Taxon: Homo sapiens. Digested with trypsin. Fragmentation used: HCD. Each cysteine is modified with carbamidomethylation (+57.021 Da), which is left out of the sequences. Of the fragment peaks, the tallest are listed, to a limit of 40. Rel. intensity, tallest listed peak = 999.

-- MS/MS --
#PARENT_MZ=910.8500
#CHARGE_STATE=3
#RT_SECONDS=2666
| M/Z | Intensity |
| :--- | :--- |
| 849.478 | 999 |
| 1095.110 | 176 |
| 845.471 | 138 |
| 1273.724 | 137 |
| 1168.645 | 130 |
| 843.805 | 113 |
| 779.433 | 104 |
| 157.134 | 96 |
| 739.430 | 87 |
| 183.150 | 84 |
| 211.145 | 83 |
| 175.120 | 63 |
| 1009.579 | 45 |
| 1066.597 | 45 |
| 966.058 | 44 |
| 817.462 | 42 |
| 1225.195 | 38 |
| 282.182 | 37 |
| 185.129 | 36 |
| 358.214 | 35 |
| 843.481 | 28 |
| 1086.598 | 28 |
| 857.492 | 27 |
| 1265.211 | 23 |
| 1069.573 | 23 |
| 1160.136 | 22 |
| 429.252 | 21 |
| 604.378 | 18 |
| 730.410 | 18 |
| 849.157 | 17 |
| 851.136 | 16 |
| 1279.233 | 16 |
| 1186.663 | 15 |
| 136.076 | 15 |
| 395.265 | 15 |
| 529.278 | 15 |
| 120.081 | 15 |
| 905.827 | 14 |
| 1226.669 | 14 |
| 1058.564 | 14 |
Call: AIPLFGNSLKPDSLRFQLETSLKR
Estimated probability: 90%
PTMs: none
Formula: C124H204N34O35
Theoretical neutral mass: 2729.5228 Da
Matched intensity: 83%
Species: Homo sapiens
Observed mass: 2729.528 Da
Peak annotations:
175.12 y(1)
604.38 y(5)
739.43 y(12)²⁺
845.47 y(14)²⁺
966.06 y(16)²⁺
1009.58 y(17)²⁺
1066.60 y(18)²⁺
1095.11 y(19)²⁺
1168.65 y(20)²⁺
1225.20 y(21)²⁺
1273.72 y(22)²⁺
849.48 y(22)³⁺
185.13 b(2)
282.18 b(3)
395.27 b(4)
358.21 y(6)-H2O²⁺
1086.60 y(19)-NH3²⁺
1160.14 y(20)-NH3²⁺
1265.21 y(22)-NH3²⁺
157.13 a(2)
183.15 internal IP-CO
211.15 internal IP
529.28 internal PLFGN
120.08 imm(F)